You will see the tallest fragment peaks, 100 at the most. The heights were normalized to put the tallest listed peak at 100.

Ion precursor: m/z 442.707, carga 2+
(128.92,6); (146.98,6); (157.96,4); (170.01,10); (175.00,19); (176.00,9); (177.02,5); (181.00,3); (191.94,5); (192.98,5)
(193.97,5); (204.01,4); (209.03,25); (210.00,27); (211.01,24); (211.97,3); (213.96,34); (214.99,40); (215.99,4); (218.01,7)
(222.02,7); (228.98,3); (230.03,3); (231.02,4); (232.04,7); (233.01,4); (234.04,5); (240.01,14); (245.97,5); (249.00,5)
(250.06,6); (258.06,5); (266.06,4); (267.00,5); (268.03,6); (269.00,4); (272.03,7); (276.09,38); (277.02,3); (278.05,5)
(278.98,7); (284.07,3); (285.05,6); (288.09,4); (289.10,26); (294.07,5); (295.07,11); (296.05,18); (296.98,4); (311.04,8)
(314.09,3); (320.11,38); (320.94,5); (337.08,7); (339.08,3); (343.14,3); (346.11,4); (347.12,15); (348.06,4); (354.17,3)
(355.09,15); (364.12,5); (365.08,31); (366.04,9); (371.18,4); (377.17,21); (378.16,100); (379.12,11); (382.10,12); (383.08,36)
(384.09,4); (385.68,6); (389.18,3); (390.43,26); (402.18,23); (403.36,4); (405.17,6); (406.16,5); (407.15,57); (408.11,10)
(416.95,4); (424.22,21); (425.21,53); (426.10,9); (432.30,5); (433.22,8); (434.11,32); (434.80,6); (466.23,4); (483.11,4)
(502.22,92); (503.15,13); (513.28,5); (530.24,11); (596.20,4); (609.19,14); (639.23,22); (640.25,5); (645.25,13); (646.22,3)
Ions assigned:
ion	m/z
y4+	502.22
y2+	276.09
y5++	320.11
b3+	383.08
p-H2O++	434.11
b3-H2O+	365.08
y5+	639.23
y1+	175.00
a3+	355.09
b5+	609.19
y4+ iso1	503.15
a2+	218.01
y3+	405.17
y5+ iso1	640.25
y2-H2O+	258.06
b2+	245.97
b3+ iso1	384.09
b2-NH3+	228.98
Call: NMHPETR (prob. 0.99)
Intensity explained: 30%; Cleavages seen: 5 of 6; Species: Escherichia coli; Residues whose order the peaks leave open: N1-M2

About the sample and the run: Sampled organism(s): Escherichia coli. Sample details: material: cells. Digestion: trypsin. Mass spectrometer LTQ Orbitrap Elite, fragmentation CID. Fragments were measured at unit resolution, so match them within 0.5 m/z.